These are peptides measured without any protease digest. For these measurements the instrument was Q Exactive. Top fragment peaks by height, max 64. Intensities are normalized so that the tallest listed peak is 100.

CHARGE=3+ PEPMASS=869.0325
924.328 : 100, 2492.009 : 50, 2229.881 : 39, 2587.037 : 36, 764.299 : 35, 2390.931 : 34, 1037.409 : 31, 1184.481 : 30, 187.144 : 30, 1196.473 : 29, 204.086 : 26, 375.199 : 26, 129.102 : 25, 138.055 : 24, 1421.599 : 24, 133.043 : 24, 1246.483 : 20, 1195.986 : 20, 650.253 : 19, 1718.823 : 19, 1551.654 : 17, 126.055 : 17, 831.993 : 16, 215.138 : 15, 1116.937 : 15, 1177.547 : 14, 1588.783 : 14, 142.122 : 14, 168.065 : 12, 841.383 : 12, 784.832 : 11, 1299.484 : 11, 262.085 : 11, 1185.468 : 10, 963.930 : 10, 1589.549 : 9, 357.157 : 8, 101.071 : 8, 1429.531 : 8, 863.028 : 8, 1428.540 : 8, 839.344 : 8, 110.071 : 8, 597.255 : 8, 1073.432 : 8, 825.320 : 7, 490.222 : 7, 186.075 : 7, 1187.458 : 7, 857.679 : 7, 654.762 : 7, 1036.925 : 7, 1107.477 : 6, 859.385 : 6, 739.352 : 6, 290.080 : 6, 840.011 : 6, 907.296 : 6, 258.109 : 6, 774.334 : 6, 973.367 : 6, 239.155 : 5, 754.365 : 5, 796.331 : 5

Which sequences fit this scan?
ITC[Carbamidomethyl]SAKNNKC[Carbamidomethyl]EDFIC[Carbamidomethyl]NC[Carbamidomethyl]DREA
Confidence: confident

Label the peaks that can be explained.
924.328 = y_7, 2492.009 = y_20, 764.299 = y_6, 2390.931 = y_19, 1037.409 = y_8, 1184.481 = y_9, 187.144 = a_2, 375.199 = y_3, 1421.599 = b_12, 133.043 = immonium C(cam), 1246.483 = y_20^2+, 1195.986 = y_19^2+, 650.253 = y_5, 1551.654 = b_13-17, 215.138 = b_2, 1177.547 = b_10, 841.383 = b_14^2+, 784.832 = b_13^2+, 1299.484 = y_10, 262.085 = internal TC[Carbamidomethyl], 1185.468 = b_19-17^2+, 357.157 = b_3-18, 1429.531 = y_11 M+1, 863.028 = p-18^3+, 1428.540 = y_11, 490.222 = y_4, 1187.458 = y_19-17^2+, 1036.925 = y_16^2+, 290.080 = internal C[Carbamidomethyl]E, 907.296 = y_7-17

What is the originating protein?
Phospholipase A2 (Pla2g1b, Q9Z0Y2), residues 104 to 124.